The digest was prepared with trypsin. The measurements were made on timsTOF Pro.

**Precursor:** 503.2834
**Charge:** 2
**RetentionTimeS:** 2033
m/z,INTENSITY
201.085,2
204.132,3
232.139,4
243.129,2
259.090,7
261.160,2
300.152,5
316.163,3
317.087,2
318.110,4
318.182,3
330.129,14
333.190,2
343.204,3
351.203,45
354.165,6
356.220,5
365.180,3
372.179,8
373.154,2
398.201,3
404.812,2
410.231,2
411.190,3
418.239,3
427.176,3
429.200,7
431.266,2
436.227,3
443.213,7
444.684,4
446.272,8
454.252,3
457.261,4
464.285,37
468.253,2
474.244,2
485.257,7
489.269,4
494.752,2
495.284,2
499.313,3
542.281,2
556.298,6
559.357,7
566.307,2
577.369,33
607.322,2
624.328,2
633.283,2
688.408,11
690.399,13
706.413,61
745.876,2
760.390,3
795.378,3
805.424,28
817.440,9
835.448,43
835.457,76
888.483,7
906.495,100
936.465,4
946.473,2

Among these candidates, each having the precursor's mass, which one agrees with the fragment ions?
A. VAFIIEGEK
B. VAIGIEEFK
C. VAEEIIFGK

Option: C; peptide: VAEEIIFGK. The b and y ion matches total 5 for A, 3 for B and 11 for C.

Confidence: near certain, 99%
Fragment matches:
201.09: int AE
204.13: y2
259.09: int EE
261.16: int IF
300.15: b3
318.18: int IFG
330.13: int AEE
351.20: y3
354.17: int EEI-H2O
356.22: int EII
372.18: int EEI
411.19: b4-H2O
418.24: y7(2+)
429.20: b4
431.27: int IIFG
443.21: int AEEI
464.29: y4
485.26: int EEII
542.28: b5
577.37: y5
688.41: y6-H2O
706.41: y6
817.44: y7-H2O
835.46: y7
888.48: y8-H2O
906.50: y8
Probably co-isolated: AMDMILTGR [z=2] - y2 232.14, b3 318.11, y3 333.19, y4 446.27, y5 559.36, y6 690.40, y7 805.42, y8 936.47